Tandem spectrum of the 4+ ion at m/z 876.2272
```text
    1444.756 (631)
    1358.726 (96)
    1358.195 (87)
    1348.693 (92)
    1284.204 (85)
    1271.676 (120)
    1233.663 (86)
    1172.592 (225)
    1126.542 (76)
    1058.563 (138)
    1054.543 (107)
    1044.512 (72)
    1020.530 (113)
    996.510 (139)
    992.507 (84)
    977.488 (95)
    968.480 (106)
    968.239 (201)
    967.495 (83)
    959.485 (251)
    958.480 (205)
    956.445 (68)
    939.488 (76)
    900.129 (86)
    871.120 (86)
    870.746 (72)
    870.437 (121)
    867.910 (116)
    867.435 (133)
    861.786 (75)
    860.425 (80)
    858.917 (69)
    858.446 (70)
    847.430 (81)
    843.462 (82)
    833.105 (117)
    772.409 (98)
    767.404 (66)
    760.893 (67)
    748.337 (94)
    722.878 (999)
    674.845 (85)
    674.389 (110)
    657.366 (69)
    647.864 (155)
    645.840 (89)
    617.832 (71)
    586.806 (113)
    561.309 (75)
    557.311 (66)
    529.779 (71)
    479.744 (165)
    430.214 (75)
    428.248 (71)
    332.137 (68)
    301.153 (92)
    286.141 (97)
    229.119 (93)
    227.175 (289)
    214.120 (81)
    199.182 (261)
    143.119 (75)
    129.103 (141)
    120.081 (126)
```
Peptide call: ILFNSVIPTGKSEPYVVNVPGGPDYINEVAGKK
Estimated confidence: 0.90
PTMs: none
Elemental formula: C161H253N39O48
Mass error: +6.9 ppm
Source protein: DNA-directed RNA polymerase subunit beta' (rpoC, A0A8S0WLQ8)
Protein positions: 553-585
Species: Acididesulfobacillus acetoxydans
Observed mass: 3500.880 Da
Peak annotations:
| m/z | ion |
|---|---|
| 1233.663 | y11 |
| 645.840 | y12(2+) |
| 1444.756 | y14 |
| 722.878 | y14(2+) |
| 772.409 | y15(2+) |
| 1058.563 | y20(2+) |
| 1358.195 | y26(2+) |
| 227.175 | b2 |
| 674.389 | b6 |
| 129.103 | y1-H2O |
| 557.311 | b5-H2O |
| 657.366 | b6-NH3 |
| 199.182 | a2 |
| 301.153 | internal NSV |
| 120.081 | imm(F) |

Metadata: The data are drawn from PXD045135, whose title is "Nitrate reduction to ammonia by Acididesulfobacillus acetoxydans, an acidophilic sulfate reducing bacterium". Organism: Acididesulfobacillus acetoxydans. The sample: strain: DSM 29876; material: cells; medium: anoxic basal medium with glycerol and yeast extract; time: mid-exponential phase; treatment: nitrate as electron acceptor (20 mM nitrate). Proteins were proteolysed with trypsin. MS2 spectra: HCD, acquired on Orbitrap Exploris 480.